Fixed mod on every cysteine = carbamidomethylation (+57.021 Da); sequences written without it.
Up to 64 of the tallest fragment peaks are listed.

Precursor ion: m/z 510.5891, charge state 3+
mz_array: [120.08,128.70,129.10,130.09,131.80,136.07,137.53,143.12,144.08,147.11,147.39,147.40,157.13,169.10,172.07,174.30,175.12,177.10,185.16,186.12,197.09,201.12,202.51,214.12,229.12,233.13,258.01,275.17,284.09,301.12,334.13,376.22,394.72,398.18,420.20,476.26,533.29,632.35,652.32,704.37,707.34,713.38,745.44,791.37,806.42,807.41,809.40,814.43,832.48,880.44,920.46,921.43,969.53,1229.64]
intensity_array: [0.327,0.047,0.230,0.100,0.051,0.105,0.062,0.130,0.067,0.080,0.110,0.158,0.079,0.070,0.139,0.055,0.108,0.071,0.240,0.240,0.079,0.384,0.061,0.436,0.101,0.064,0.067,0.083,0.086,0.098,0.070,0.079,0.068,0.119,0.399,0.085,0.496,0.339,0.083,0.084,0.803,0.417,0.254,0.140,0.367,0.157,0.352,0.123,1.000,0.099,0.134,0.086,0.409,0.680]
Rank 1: NGEPYHSLVIMNR
Reliability: 99%
Modified residues: none
Chemical formula: C66H104N20O20S
Mass error: -0.1 ppm
Intensity explained: 41%
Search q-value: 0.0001
Neutral mass: 1528.745 Da
Residues the ladder does not order: N1-G2, P4-Y5, M11-N12
Ions assigned:
  136.07 immonium Y
  144.08 a2
  172.07 b2
  175.12 y1
  284.09 b3-NH3
  301.12 b3
  398.18 internal PYH
  420.20 y3
  476.26 y8-H2O++
  533.29 y4
  632.35 y5
  745.44 y6
  832.48 y7
  969.53 y8
  1229.64 y10

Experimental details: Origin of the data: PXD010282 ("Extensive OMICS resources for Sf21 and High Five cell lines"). The study's record names Spodoptera frugiperda and Trichoplusia ni. The sample: strain: High Five; material: cells; extract: tryptic peptides, high pH reversed-phase prefractionated; method: MaxQuant Andromeda peak list, HCD FTMS. The proteins had been digested by trypsin. Processing: isotope clusters collapsed and converted to charge 1; other peaks left as measured.